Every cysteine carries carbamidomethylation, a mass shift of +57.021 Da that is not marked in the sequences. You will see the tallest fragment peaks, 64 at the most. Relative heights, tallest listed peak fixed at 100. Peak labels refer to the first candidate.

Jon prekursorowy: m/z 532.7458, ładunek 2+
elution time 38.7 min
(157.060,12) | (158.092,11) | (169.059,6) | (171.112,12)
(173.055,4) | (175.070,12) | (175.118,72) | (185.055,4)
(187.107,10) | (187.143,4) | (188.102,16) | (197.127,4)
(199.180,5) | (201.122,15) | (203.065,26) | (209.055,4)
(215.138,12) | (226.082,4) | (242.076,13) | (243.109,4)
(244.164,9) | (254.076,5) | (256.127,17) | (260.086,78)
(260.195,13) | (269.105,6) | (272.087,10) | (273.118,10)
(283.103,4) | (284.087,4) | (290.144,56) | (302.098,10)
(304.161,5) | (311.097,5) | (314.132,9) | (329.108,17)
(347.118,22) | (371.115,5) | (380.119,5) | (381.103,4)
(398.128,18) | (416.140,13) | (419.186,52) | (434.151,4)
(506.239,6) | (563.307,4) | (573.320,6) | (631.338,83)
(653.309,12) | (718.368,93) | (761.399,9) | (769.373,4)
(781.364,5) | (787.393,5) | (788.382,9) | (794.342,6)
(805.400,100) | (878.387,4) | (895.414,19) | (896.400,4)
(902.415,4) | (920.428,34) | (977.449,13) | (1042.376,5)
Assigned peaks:
175.118,y1+ +R
290.144,y2+ +D
419.186,y3+ +E
631.338,y5+ +VL
718.368,y6+ +S
805.400,y7+ +S
920.428,y8+ +D
977.449,y9+ +G
260.086,b3+ +SGD
347.118,b4+ +S
434.151,b5+ +S
158.092,y1-NH3+
273.118,y2-NH3+
787.393,y7-H2O+
902.415,y8-H2O+
242.076,b3-H2O+
329.108,b4-H2O+
416.140,b5-H2O+
157.060,int SS-H2O
173.055,int GD
175.070,int SS
185.055,int DS-H2O
187.107,int SV
203.065,int DS
Plausible peptides:
1. SGDSSVLEDR | 0.99
Modified residues: none | Explained intensity: 71% | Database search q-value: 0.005 | Neutral mass: 1063.477 Da | Specificity: one end was not made by the enzyme

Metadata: Proteins were subjected to digestion with trypsin. Spectra from Q Exactive.